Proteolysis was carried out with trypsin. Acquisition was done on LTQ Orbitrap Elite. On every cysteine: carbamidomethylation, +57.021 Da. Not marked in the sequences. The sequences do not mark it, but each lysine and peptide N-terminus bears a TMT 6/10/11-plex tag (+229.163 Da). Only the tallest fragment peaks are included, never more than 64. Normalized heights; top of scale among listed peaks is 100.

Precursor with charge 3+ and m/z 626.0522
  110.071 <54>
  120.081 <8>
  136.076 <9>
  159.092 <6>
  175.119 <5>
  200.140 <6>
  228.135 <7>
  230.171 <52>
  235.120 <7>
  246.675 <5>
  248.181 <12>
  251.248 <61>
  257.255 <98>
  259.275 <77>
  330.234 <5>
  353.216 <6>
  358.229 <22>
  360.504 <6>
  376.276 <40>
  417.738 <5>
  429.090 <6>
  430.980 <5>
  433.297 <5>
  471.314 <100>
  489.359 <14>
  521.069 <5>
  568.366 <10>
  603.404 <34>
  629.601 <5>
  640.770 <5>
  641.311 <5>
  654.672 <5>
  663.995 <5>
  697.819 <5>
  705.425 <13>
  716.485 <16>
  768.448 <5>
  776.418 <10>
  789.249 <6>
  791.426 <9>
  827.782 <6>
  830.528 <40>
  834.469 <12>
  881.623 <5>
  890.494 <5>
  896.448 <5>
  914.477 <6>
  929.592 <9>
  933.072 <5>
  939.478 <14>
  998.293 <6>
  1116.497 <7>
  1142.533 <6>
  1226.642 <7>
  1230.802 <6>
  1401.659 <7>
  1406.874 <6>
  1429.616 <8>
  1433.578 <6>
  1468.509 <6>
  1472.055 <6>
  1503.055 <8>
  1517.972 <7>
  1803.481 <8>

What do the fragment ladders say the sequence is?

A precursor at m/z 626.0522 with charge 3+ means a neutral mass of 1875.135 Da.

y series, read from the C-terminus, starting from water plus a proton (19.018):
y1 376.276: +357.258 = K(+229.16)
y2 489.359: +113.083 = L/I
y3 603.404: +114.045 = N
y4 716.485: +113.081 = L/I
y5 830.528: +114.043 = N
y6 929.592: +99.064 = V
What is left from the last y ion to MH+: 946.55 = an open gap

b ladder (N-terminus first), start = proton (1.007):
b1 358.229: +357.222 = Q with the terminal +229.16
b2 471.314: +113.085 = L/I
b3 568.366: +97.052 = P
b4 705.425: +137.059 = H
b5 834.469: +129.044 = E

Joining the ladders at b 834.469 and y 929.592: 113.09 = L/I

matched_peptide = QIPHELVNINLK; calculated_mass = 1875.135 Da. Note that the steps do not separate L from I.

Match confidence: secure, 99%
Peak labels: 110.071 H immonium, 230.171 tag ion, 330.234 a1, 353.216 b4(2+), 358.229 b1, 376.276 y1, 417.738 b5(2+), 471.314 b2, 489.359 y2, 568.366 b3, 603.404 y3, 705.425 b4, 716.485 y4, 830.528 y5, 834.469 b5, 929.592 y6